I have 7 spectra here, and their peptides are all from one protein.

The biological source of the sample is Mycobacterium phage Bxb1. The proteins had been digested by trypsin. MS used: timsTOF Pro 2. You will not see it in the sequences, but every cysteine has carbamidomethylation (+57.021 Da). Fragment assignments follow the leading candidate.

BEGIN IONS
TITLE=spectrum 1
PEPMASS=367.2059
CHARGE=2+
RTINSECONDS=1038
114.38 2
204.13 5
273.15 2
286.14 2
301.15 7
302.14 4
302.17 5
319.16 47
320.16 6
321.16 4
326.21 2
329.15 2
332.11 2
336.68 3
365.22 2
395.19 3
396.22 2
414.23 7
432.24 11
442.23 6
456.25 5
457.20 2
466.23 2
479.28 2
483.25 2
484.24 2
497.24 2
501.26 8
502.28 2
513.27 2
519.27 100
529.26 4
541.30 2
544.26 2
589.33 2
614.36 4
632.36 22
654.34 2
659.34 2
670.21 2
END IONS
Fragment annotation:
m/z 204.13: y2
m/z 286.14: internal LDG
m/z 301.15: y3-H2O
m/z 302.14: y3-NH3
m/z 302.17: b3
m/z 319.16: y3
m/z 414.23: y4-H2O
m/z 432.24: y4
m/z 501.26: y5-H2O
m/z 519.27: y5
m/z 632.36: y6
Call: TLSLDGK [0.99]

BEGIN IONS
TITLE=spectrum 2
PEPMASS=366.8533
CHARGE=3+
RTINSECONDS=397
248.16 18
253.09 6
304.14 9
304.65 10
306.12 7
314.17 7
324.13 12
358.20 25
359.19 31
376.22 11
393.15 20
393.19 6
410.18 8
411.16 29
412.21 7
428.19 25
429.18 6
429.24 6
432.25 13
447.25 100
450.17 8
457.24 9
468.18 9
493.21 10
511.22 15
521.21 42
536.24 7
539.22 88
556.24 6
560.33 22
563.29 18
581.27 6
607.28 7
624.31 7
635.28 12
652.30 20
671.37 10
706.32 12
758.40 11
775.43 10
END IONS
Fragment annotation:
m/z 248.16: y2
m/z 306.12: b3-H2O
m/z 324.13: b3
m/z 358.20: y3-H2O
m/z 359.19: y3-NH3
m/z 376.22: y3
m/z 393.15: b4-H2O
m/z 411.16: b4
m/z 429.24: y4-H2O
m/z 447.25: y4
m/z 468.18: internal DHSQ
m/z 511.22: a5
m/z 521.21: b5-H2O
m/z 539.22: b5
m/z 560.33: y5
m/z 635.28: b6-NH3
m/z 652.30: b6
m/z 671.37: y6-NH3
m/z 706.32: b7-NH3
m/z 758.40: y7-NH3
m/z 775.43: y7
Call: ADHSQIAQTK [0.99]

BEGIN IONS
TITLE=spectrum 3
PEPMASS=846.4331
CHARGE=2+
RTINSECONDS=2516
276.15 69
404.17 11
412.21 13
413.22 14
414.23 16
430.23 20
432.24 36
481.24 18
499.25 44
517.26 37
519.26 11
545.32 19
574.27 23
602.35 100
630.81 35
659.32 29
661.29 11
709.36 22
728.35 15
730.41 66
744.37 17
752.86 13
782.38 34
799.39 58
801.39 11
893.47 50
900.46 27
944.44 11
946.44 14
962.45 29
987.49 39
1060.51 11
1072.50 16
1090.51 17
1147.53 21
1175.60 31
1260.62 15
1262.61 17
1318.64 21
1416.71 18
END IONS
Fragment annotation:
m/z 276.15: y3
m/z 412.21: b4-H2O
m/z 414.23: y5-H2O
m/z 430.23: b4
m/z 432.24: y5
m/z 499.25: b5-H2O
m/z 517.26: b5
m/z 545.32: y6
m/z 602.35: y7
m/z 728.35: b7
m/z 730.41: y8
m/z 782.38: b8-NH3
m/z 799.39: b8
m/z 893.47: y9
m/z 944.44: b9-H2O
m/z 962.45: b9
m/z 1072.50: b10-H2O
m/z 1090.51: b10
m/z 1147.53: b11
m/z 1175.60: y12
m/z 1260.62: b12
m/z 1262.61: y13
m/z 1416.71: b14
Call: TQSISPNAYQGLGVSGL [0.99]

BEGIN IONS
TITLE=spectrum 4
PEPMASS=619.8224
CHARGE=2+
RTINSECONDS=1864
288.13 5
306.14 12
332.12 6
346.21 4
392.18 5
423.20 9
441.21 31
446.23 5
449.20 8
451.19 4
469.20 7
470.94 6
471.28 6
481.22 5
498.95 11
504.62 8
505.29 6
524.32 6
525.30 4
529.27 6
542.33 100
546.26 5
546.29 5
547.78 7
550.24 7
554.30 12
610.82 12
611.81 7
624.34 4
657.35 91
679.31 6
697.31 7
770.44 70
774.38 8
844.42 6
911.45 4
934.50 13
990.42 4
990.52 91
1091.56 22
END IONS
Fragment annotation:
m/z 306.14: b3
m/z 346.21: y3
m/z 392.18: internal YLD
m/z 441.21: a4
m/z 449.20: internal GYLD
m/z 451.19: b4-H2O
m/z 469.20: b4
m/z 525.30: y5-NH3
m/z 542.33: y5
m/z 546.29: y10++
m/z 610.82: precursor-H2O++
m/z 657.35: y6
m/z 679.31: b6-H2O
m/z 697.31: b6
m/z 770.44: y7
m/z 990.52: y9
m/z 1091.56: y10
Call: FTGYLDPVQAK [0.99]

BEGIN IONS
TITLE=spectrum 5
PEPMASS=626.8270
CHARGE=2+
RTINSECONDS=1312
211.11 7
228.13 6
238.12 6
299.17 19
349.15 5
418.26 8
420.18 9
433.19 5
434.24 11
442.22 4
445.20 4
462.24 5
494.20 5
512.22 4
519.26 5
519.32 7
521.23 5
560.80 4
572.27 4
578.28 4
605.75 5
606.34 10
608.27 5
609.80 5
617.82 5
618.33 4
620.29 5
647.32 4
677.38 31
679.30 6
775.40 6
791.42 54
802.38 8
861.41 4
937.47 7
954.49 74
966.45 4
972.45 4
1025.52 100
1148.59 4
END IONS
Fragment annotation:
m/z 211.11: b2-NH3
m/z 228.13: b2
m/z 299.17: b3
m/z 349.15: internal AYN
m/z 418.26: y4
m/z 445.20: b4-NH3
m/z 462.24: b4
m/z 519.32: y5
m/z 560.80: y11-H2O++
m/z 606.34: y6
m/z 617.82: precursor-H2O++
m/z 647.32: b6
m/z 677.38: y7
m/z 791.42: y8
m/z 937.47: y9-NH3
m/z 954.49: y9
m/z 1025.52: y10
Call: NIAYNASTATVK [0.99]

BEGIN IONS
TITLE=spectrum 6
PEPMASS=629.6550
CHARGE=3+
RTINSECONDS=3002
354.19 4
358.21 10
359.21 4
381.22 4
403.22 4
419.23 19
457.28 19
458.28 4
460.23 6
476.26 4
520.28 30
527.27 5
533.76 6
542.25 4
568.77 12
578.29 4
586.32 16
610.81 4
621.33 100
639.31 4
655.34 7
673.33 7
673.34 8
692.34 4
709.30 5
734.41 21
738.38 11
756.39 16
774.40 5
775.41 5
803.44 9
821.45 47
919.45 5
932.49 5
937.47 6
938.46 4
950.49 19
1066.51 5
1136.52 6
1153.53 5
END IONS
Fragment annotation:
m/z 358.21: b3
m/z 403.22: internal SLTT
m/z 419.23: y3
m/z 457.28: b4
m/z 520.28: y4
m/z 586.32: b5
m/z 621.33: y5
m/z 655.34: b6-H2O
m/z 673.34: b6
m/z 734.41: y6
m/z 756.39: b7-H2O
m/z 774.40: b7
m/z 803.44: y7-H2O
m/z 821.45: y7
m/z 919.45: b8-H2O
m/z 932.49: y8-H2O
m/z 937.47: b8
m/z 950.49: y8
m/z 1066.51: b9
m/z 1153.53: b10
Call: PLFVESTYESLTTPFR [0.99]

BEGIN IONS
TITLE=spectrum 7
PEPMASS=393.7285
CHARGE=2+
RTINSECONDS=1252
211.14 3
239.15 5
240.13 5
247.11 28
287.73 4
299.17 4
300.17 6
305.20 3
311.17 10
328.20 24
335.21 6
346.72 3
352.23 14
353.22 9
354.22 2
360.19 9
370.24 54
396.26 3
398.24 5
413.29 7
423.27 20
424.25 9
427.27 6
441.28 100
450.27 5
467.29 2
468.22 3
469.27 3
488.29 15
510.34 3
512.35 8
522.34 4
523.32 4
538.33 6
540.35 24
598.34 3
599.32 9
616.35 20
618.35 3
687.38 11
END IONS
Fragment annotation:
m/z 247.11: y2
m/z 299.17: b3
m/z 328.20: internal AQK
m/z 360.19: y3
m/z 370.24: internal QKI
m/z 427.27: b4
m/z 441.28: internal AQKI
m/z 488.29: y4
m/z 512.35: a5
m/z 522.34: b5-H2O
m/z 523.32: b5-NH3
m/z 540.35: b5
m/z 599.32: y5-NH3
m/z 616.35: y5
m/z 687.38: y6
Call: VAQKIPM [0.99]

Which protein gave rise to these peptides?
Major capsid protein (14, Q9B0A7).

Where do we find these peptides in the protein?
ADHSQIAQTK (5-14), FTGYLDPVQAK (18-28), VAQKIPM (43-49), TQSISPNAYQGLGVSGL (149-165), PLFVESTYESLTTPFR (198-213), TLSLDGK (323-329), NIAYNASTATVK (333-344).

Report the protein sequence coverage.
Residues covered: 80; residues in the protein: 397; coverage: 20%.